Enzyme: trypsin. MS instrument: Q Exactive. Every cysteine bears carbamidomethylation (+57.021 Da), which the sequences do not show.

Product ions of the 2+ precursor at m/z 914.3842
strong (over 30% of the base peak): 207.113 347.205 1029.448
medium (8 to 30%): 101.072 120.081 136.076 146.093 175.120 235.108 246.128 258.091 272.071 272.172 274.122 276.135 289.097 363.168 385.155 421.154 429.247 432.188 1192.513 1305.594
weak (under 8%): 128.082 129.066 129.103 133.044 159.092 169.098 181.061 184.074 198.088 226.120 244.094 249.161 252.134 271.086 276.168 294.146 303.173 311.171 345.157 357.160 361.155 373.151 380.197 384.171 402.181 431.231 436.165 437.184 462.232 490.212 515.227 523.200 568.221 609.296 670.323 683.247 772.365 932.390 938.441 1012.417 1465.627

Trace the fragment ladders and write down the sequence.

The precursor m/z of 914.3842 at charge 2+ translates to a neutral mass of 1826.754 Da.

The y-ion series, read from the C-terminus, with a start of 19.018 (water plus a proton):
y1 175.120: +156.102 = R
y2 276.168: +101.048 = T
y3 347.205: +71.037 = A
y4 462.232: +115.027 = D
y5 609.296: +147.064 = F
y6 772.365: +163.069 = Y
y7 932.390: +160.025 = C(+57.02)
y8 1029.448: +97.058 = P
y9 1192.513: +163.065 = Y
y10 1305.594: +113.081 = L/I
y11 1465.627: +160.033 = C(+57.02)
Intact peptide (MH+) less the final y ion: 362.13 = a gap, left open

Reading the b ions from the N-terminus, with a proton (1.007) as the start:
b2 235.108: +234.101 = tentatively A + Y, or F + S, or H + P, order unknown
b3 363.168: +128.060 = Q
b4 523.200: +160.032 = C(+57.02)

Combined: [234.101 Da]QCLYPCYFDATR. These steps give only the mass of each gap. Any L could be I.

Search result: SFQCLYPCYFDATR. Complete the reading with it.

Gap 234.101 -> SF (234.100)
Calculated mass 1826.776 Da; observed 1826.754 Da.

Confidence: 90%
Fragment assignments:
| m/z | ion |
|---|---|
| 101.072 | Imm-Q |
| 120.081 | Imm-F |
| 133.044 | Imm-C(cam) |
| 136.076 | Imm-Y |
| 175.120 | y1+ |
| 207.113 | a2+ |
| 235.108 | b2+ |
| 246.128 | int. CL-CO |
| 258.091 | int. PC |
| 274.122 | int. CL |
| 276.135 | int. FQ |
| 276.168 | y2+ |
| 289.097 | int. QC |
| 345.157 | b3-H2O+ |
| 347.205 | y3+ |
| 363.168 | b3+ |
| 402.181 | int. QCL |
| 421.154 | int. YPC |
| 436.165 | int. FQC |
| 437.184 | int. CLY |
| 462.232 | y4+ |
| 515.227 | y8++ |
| 523.200 | b4+ |
| 568.221 | int. PCYF |
| 609.296 | y5+ |
| 683.247 | int. PCYFD |
| 772.365 | y6+ |
| 932.390 | y7+ |
| 1012.417 | y8-NH3+ |
| 1029.448 | y8+ |
| 1192.513 | y9+ |
| 1305.594 | y10+ |
| 1465.627 | y11+ |